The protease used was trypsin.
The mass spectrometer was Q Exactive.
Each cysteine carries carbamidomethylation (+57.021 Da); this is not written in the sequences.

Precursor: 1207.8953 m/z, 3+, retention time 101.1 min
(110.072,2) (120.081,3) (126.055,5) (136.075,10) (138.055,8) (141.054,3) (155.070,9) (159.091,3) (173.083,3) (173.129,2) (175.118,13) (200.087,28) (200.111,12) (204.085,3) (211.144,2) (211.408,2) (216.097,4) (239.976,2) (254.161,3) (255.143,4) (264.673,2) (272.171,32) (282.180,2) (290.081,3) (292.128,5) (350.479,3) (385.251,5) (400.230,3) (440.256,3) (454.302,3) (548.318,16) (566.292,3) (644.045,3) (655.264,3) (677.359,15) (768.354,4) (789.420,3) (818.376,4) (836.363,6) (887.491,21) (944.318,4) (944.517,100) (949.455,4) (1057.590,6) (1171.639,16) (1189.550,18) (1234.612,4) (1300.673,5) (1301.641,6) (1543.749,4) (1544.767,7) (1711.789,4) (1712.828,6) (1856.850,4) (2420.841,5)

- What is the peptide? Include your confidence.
  #1 NTYQLDTIWVSCEGENPADQENIGPIEYIPR | 99%

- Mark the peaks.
  Y immonium at 136.075; W immonium at 159.091; y1 at 175.118; int PI at 211.144; b2 at 216.097; y2-18 at 254.161; y2-17 at 255.143; y2 at 272.171; int CE at 290.081; int YQ at 292.128; y3 at 385.251; y4 at 548.318; int PADQEN at 655.264; y5 at 677.359; b7-18 at 818.376; b7 at 836.363; y7 at 887.491; y8 at 944.517; b8 at 949.455; y9 at 1057.590; y10 at 1171.639; b10 at 1234.612; y11 at 1300.673; y13 at 1543.749

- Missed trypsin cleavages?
  None.

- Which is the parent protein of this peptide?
  Sodium/potassium-transporting ATPase subunit beta-2 (410905, A0A7M7H2X0), residues 229 to 259.

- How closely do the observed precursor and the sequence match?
  By calculation the m/z is 1207.8983, which means an error of -2.4 ppm.

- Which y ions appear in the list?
  y1, y2, y3, y4, y5, y7, y8, y9, y10, y11 and y13.